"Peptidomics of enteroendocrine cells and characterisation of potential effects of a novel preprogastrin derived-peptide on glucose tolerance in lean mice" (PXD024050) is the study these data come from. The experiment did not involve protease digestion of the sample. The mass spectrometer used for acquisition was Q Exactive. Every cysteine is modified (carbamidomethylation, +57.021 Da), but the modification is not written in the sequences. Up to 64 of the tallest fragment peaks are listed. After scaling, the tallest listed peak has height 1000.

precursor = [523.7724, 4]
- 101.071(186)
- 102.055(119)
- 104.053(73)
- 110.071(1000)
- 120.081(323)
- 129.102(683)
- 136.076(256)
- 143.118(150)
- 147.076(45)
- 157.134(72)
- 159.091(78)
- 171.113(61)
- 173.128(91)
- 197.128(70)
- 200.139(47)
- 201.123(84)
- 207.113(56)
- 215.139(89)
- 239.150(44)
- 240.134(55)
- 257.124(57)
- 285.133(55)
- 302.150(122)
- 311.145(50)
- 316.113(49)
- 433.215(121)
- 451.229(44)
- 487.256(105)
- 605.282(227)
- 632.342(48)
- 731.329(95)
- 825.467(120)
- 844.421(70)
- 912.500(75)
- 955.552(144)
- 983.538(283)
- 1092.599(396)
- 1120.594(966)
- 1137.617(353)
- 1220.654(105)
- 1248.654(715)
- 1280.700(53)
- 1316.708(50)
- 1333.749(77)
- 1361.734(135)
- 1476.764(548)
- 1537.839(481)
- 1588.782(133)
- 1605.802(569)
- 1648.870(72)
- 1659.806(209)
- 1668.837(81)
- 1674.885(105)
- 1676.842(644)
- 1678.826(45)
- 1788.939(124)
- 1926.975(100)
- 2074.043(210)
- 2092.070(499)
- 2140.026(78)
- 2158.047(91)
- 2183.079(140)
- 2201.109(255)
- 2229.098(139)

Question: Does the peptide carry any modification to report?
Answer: No, nothing to report.

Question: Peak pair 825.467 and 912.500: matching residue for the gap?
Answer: Gap: 87.033 | Match: serine (S) | Residue mass: 87.032

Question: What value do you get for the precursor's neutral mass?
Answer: 2091.060 Da, which is the difference m/z − 1.00728 multiplied by 4.

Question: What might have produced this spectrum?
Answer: VRLGARGDSAHQIDEALHF
Assignment confidence: very high

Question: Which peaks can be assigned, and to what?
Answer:
- immonium Q, 101.071
- immonium E, 102.055
- immonium H, 110.071
- b2-NH3++, 120.081
- internal LG-CO, 143.118
- internal LG, 171.113
- b2-NH3, 239.150
- y2-H2O, 285.133
- internal DEA, 316.113
- internal EALH, 451.229
- y6, 731.329
- b8, 825.467
- y7, 844.421
- b9, 912.500
- b10, 983.538
- a11, 1092.599
- b11, 1120.594
- a12, 1220.654
- b12, 1248.654
- a13, 1333.749
- b13, 1361.734
- b14, 1476.764
- b15-NH3, 1588.782
- b15, 1605.802
- b16-NH3, 1659.806
- b16, 1676.842
- b18, 1926.975
- p, 2092.070